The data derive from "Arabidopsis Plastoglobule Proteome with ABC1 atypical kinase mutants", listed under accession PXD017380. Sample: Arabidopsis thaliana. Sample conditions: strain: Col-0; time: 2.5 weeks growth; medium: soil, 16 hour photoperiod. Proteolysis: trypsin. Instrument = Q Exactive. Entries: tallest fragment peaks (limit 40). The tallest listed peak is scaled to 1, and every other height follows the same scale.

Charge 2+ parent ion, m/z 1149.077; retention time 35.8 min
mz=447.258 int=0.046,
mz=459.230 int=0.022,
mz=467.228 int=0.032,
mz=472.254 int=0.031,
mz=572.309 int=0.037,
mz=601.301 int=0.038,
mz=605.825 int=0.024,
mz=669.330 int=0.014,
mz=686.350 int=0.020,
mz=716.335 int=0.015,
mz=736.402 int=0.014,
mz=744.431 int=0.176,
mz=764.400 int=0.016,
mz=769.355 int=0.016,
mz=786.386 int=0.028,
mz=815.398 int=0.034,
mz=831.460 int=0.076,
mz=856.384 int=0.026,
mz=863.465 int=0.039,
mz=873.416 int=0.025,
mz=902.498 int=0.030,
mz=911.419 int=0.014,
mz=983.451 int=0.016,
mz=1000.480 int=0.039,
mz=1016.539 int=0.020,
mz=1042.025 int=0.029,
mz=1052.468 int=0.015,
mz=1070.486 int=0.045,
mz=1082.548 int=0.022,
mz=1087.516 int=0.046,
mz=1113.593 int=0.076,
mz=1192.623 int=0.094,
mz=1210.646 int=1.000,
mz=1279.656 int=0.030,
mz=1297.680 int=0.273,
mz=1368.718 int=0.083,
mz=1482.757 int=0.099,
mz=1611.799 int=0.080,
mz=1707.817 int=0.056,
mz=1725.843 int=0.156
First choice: VDPFLNENASPPNASPSIVNSK, firm
Formula: C100H157N27O35; Matched intensity: 93%; Cleavages seen: 14 of 21; Neutral mass: 2296.139 Da; Stretches of unproven order: V1-D2, P3-F4, P16-I18, V19-K22
Assignments: 447.258 -> y4; 744.431 -> y7; 831.460 -> y8; 902.498 -> y9; 1016.539 -> y10; 1113.593 -> y11; 1210.646 -> y12; 605.825 -> y12++; 1297.680 -> y13; 1368.718 -> y14; 1482.757 -> y15; 1611.799 -> y16; 1725.843 -> y17; 1042.025 -> y20++; 459.230 -> b4; 572.309 -> b5; 686.350 -> b6; 815.398 -> b7; 1000.480 -> b9; 1087.516 -> b10; 1192.623 -> y12-H2O; 1279.656 -> y13-H2O; 1707.817 -> y17-H2O; 669.330 -> b6-NH3; 911.419 -> b8-H2O; 983.451 -> b9-NH3; 1070.486 -> b10-NH3; 467.228 -> int. PPNAS; 472.254 -> int. PFLN; 601.301 -> int. PFLNE